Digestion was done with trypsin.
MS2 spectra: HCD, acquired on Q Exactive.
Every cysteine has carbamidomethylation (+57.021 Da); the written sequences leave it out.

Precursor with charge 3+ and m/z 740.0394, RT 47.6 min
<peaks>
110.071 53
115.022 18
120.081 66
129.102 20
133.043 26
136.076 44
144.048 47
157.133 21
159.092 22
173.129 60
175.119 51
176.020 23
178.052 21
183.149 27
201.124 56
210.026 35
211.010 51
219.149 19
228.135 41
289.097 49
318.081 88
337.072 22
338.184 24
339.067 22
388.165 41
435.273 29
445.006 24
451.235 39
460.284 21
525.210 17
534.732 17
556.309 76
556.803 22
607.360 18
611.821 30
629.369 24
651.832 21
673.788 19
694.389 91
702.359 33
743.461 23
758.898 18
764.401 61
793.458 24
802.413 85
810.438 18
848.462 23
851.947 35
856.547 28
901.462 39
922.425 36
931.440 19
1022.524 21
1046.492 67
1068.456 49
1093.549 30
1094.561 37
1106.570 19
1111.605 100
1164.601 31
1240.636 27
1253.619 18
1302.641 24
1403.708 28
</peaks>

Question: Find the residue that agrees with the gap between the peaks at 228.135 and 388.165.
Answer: The gap equals 160.030 and corresponds to cysteine (C) with carbamidomethylation, which has a residue mass of 160.031.

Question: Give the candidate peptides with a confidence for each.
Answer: INCQVSLYEPLHGSAVFQR (99%)

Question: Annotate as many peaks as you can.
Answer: 1111.605 -> y10, 802.413 -> y14++, 556.309 -> y10++, 120.081 -> immonium F, 764.401 -> y7, 110.071 -> immonium H, 175.119 -> y1, 136.076 -> immonium Y, 228.135 -> b2, 388.165 -> b3, 451.235 -> y8++, 901.462 -> y8, 1094.561 -> y10-NH3, 851.947 -> y15++, 702.359 -> y12++, 611.821 -> y11-H2O++, 1403.708 -> y12, 1240.636 -> y11, 133.043 -> immonium C(cam), 758.898 -> y13++
Likely also present: ARFEELNADLFR (2+), giving 435.273 -> y3, 848.462 -> y7, 1046.492 -> b9, 1253.619 -> y10